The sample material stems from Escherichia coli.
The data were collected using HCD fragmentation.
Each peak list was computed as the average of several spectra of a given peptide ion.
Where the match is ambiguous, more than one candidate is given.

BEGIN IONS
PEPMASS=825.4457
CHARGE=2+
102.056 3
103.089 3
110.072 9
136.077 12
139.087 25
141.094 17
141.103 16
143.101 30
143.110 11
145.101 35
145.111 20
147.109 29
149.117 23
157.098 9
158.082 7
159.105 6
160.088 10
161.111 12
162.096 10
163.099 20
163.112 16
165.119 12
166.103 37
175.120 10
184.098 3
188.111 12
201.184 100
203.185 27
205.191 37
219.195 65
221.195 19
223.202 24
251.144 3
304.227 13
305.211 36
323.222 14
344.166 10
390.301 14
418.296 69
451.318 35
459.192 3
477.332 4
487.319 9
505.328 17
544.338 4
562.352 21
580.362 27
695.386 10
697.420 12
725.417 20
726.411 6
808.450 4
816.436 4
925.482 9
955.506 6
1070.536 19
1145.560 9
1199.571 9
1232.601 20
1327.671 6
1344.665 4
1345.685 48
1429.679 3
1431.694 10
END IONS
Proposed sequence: (itraq8)-LSGYTEDEK(itraq8) (prob. 99%)
Modified residues: an iTRAQ 8-plex tag on the N-terminus and an iTRAQ 8-plex tag on K9
Chemical formula: C58[13C]14H116N16[15N]2O25
Explained intensity: 33%
Bond coverage: 7 of 8
Protein match: Lon protease (lon, P0A9M0)
Organism: Escherichia coli
Residues the ladder does not order: T5-E6
Ion assignments:
ion	m/z
Imm-E	102.056
Imm-Y	136.077
tag ion	305.211
a1	390.301
b1	418.296
y1	451.318
a2	477.332
b2-H2O	487.319
b2	505.328
b3-H2O	544.338
b3	562.352
y2	580.362
y3	695.386
a4	697.420
b4	725.417
b4 iso1	726.411
b5-H2O	808.450
precursor-H2O^2	816.436
y5	925.482
b6	955.506
b7	1070.536
y7	1145.560
b8	1199.571
y8	1232.601